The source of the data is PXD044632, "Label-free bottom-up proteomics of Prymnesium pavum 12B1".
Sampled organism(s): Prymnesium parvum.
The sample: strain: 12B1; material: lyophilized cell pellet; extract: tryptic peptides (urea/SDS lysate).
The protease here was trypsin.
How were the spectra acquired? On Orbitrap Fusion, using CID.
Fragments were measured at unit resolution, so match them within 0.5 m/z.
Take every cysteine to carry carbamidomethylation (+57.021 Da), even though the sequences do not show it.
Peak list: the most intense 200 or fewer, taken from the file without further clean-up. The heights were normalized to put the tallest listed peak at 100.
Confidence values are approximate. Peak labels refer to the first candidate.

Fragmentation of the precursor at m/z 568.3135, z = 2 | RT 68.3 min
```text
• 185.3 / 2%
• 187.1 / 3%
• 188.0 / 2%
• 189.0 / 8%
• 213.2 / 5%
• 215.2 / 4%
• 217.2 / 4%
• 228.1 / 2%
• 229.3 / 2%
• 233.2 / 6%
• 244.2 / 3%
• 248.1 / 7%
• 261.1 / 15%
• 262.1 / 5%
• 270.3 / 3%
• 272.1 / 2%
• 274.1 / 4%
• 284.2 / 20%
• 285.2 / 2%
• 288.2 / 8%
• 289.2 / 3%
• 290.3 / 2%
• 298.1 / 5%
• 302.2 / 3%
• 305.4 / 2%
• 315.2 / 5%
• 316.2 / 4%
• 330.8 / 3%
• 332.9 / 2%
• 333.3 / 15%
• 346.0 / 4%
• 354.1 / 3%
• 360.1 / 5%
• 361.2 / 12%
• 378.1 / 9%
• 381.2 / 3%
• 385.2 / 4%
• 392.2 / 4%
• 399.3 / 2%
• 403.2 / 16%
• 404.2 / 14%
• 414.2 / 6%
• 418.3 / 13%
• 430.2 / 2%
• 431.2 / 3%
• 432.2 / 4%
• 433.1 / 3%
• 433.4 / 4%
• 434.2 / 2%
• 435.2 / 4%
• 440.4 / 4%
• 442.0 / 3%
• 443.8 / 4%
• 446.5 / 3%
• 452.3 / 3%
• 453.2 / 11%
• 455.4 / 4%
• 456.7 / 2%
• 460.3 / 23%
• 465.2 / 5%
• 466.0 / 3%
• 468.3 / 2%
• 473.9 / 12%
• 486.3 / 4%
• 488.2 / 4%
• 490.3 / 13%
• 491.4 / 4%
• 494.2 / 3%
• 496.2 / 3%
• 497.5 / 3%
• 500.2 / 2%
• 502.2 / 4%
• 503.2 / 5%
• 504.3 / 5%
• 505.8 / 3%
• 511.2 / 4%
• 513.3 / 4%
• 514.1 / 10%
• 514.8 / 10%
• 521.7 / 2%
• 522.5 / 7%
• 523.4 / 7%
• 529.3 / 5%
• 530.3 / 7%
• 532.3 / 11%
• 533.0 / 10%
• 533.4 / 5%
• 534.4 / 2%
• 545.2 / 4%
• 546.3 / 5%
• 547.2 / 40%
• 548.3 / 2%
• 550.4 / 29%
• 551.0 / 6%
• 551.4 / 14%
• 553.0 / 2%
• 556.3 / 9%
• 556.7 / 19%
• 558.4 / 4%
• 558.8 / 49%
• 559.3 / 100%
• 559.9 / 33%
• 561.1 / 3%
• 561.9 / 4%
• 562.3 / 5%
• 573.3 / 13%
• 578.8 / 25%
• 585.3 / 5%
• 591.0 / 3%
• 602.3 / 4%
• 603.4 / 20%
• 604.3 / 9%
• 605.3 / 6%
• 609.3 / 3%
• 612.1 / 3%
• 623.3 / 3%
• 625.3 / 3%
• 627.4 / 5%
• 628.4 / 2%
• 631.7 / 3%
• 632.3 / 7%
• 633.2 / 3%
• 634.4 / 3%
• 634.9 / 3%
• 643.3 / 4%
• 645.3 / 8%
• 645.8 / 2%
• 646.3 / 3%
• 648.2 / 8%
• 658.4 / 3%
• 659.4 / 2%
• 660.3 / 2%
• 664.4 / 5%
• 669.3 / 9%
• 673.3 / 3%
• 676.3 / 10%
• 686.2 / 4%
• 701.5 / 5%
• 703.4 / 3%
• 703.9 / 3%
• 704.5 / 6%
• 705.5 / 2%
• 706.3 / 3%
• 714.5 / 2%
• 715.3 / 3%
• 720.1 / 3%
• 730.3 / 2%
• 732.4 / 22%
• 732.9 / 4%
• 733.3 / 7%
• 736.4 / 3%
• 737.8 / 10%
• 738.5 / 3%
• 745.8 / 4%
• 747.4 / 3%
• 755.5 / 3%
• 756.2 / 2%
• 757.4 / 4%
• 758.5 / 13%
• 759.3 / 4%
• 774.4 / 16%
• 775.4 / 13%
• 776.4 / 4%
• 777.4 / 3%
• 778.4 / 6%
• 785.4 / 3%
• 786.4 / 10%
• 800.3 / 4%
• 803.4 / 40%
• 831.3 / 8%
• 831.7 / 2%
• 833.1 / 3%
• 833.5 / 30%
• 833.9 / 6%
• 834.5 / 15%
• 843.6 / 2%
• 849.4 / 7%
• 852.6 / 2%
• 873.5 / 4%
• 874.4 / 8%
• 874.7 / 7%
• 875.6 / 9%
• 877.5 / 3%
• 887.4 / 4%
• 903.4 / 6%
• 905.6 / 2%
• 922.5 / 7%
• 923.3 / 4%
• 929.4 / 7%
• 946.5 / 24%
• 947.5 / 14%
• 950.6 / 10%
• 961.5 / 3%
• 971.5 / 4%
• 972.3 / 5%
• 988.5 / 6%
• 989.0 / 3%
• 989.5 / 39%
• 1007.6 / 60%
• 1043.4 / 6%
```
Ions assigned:
ion	m/z
y2 +WK	333.3
y3 +A	404.2
y5 +IF	664.4
y6 +N	778.4
y8 +TA	950.6
y9 +G	1007.6
b7	732.4
b8 +A	803.4
b9 +W	989.5
b8-NH3	786.4
b9-H2O	971.5
prec-H2O^2	559.3
Best hit: KGTANIFAWK
Certainty: very high
Theoretical neutral mass: 1134.6186 Da; Precursor mass error: -5.4 ppm; Cleavages seen: 7 of 9; Order not shown by the fragments: T3-A4, I6-F7